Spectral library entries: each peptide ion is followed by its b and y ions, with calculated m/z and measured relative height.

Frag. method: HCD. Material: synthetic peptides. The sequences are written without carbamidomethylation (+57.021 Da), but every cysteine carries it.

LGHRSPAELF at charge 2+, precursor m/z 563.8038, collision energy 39
166.086 440 <y_1>
171.113 60 <b_2>
276.156 50 <b_5++>
279.170 160 <y_2>
308.172 60 <b_3>
324.682 100 <b_6++>
360.201 320 <b_7++>
424.722 549 <b_8++>
464.273 130 <b_4>
481.264 50 <b_9++>
551.305 140 <b_5>
719.395 250 <b_7>
819.436 40 <y_7>
848.437 999 <b_8>
956.495 20 <y_8>
961.521 60 <b_9>
1013.516 30 <y_9>

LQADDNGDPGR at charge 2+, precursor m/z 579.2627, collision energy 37
175.119 60 <y_1>
242.150 160 <b_2>
313.187 20 <b_3>
329.193 999 <y_3>
501.242 30 <y_5>
615.284 80 <y_6>
730.311 60 <y_7>
845.338 60 <y_8>
916.375 190 <y_9>

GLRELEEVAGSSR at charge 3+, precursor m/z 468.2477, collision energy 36
171.113 50 <b_2>
175.119 330 <y_1>
262.151 60 <y_2>
327.214 60 <b_3>
349.183 80 <y_3>
406.204 729 <y_4>
456.257 120 <b_4>
477.242 999 <y_5>
569.341 120 <b_5>
576.310 190 <y_6>
698.383 430 <b_6>
705.353 80 <y_7>
827.426 729 <b_7>
926.494 50 <b_8>

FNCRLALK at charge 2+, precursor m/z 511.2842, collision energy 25
147.113 539 <y_1>
260.197 240 <y_2>
262.119 90 <b_2>
331.234 60 <y_3>
380.729 30 <y_6++>
381.689 90 <b_6++>
437.750 200 <y_7++>
444.318 30 <y_4>
578.250 70 <b_4>
600.419 30 <y_5>
691.334 80 <b_5>
760.450 190 <y_6>
762.372 529 <b_6>
874.493 90 <y_7>
875.456 999 <b_7>

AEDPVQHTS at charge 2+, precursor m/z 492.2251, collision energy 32
201.087 959 <b_2>
207.098 110 <y_2>
316.114 320 <b_3>
334.672 320 <y_6++>
344.156 519 <y_3>
392.185 80 <y_7++>
472.215 290 <y_4>
571.283 260 <y_5>
668.336 999 <y_6>
783.363 460 <y_7>